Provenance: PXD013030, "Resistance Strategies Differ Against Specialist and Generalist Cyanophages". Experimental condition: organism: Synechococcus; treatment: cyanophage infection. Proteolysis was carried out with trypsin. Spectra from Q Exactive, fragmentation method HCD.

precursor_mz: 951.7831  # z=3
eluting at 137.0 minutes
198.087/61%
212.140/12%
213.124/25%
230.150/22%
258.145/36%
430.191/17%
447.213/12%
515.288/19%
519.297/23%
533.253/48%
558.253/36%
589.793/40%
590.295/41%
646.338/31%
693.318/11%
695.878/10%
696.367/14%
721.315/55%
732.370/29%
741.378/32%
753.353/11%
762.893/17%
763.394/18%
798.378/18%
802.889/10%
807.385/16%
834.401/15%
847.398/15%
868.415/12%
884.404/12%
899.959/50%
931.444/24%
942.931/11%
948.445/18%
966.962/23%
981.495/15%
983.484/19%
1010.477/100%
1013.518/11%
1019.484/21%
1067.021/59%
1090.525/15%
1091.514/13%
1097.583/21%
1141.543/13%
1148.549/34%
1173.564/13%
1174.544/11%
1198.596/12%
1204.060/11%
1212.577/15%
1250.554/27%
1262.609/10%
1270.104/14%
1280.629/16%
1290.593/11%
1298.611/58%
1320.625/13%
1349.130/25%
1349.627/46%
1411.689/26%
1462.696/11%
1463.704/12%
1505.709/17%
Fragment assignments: y5 = 515.288, y7 = 741.378, y10 = 1013.518, y11 = 1173.564, y12 = 1320.625, y14 = 1505.709, y14 2+ = 753.353, y15 2+ = 802.889, y17 2+ = 931.444, y18 2+ = 966.962, y19 2+ = 1010.477, y20 2+ = 1067.021, y21 2+ = 1148.549, y22 2+ = 1212.577, y23 2+ = 1270.104, y24 2+ = 1298.611, y25 2+ = 1349.130, b2 = 258.145, b4 = 430.191, b5 = 558.253, b6 = 721.315, b7 = 834.401, b13 = 1462.696, y22-NH3 2+ = 1204.060, a2 = 230.150, a6 = 693.318, y25 2+ 13C = 1349.627, b13 13C = 1463.704
What it could be:
#1 [+57.0215]-VTGDQYISAEQVNAFC[+57.0215]GSKPEPEAAK (80%)
#2 anything else (20%)
Observed mass: 2852.327 Da